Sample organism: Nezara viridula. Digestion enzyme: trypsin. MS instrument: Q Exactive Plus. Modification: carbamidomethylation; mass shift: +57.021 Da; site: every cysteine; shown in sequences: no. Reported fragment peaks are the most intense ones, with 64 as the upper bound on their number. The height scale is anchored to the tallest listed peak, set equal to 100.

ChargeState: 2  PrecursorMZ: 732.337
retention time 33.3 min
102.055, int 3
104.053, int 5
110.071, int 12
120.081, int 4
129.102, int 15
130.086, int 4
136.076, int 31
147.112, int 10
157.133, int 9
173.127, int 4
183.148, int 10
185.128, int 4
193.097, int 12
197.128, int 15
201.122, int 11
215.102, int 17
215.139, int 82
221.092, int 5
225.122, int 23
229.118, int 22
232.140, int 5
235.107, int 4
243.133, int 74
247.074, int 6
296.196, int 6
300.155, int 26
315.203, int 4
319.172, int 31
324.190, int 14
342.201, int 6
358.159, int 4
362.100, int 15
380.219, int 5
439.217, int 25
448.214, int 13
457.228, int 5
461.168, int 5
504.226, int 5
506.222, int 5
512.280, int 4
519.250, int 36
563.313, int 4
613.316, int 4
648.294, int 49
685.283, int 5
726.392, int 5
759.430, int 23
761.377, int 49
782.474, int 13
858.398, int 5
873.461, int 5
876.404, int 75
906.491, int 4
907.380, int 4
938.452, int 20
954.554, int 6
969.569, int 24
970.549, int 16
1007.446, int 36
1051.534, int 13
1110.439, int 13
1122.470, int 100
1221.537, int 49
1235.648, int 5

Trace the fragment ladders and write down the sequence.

Precursor (2+) at m/z 732.337: neutral mass 1462.659 Da.

y ions in order from the C-terminus, measured from water plus a proton (19.018):
y2 232.140: +213.122 = a gap (could be G + R, or N + V, in either order)
y3 319.172: +87.032 = S
y4 448.214: +129.042 = E
y5 519.250: +71.036 = A
y6 648.294: +129.044 = E
y7 761.377: +113.083 = L/I
y8 876.404: +115.027 = D
y9 1007.446: +131.042 = M
y10 1122.470: +115.024 = D
y11 1221.537: +99.067 = V
The last y ion falls 242.13 short of MH+, which corresponds to a gap (could be E + L/I, or K + N, in either order)

b ladder, read from the N-terminal end, beginning with a proton (1.007):
b2 243.133: +242.126 = a gap (could be E + L/I, or K + N, in either order)
b3 342.201: +99.068 = V
b4 457.228: +115.027 = D

These singly charged ions give only part of the sequence: {242.126}VDMDLEAES{213.122}. Any L could be I.

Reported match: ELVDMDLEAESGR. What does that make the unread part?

242.126: EL, 242.127 by calculation
213.122: GR, 213.123 by calculation
Peptide mass: 1462.661 Da (calculated).

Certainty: confident
Peaks accounted for: {"102.055": "a(1)", "104.053": "immonium M", "201.122": "int. DL-CO", "215.102": "int. VD", "215.139": "a(2)", "225.122": "b(2)-H2O", "229.118": "int. DL", "232.140": "y(2)", "243.133": "b(2)", "247.074": "int. DM", "319.172": "y(3)", "324.190": "b(3)-H2O", "342.201": "b(3)", "358.159": "int. DLE", "362.100": "int. DMD", "439.217": "b(4)-H2O", "448.214": "y(4)", "457.228": "b(4)", "461.168": "int. VDMD", "504.226": "y(9) 2+", "519.250": "y(5)", "648.294": "y(6)", "685.283": "b(6)-H2O", "761.377": "y(7)", "858.398": "y(8)-H2O", "876.404": "y(8)", "1007.446": "y(9)", "1122.470": "y(10)", "1221.537": "y(11)"}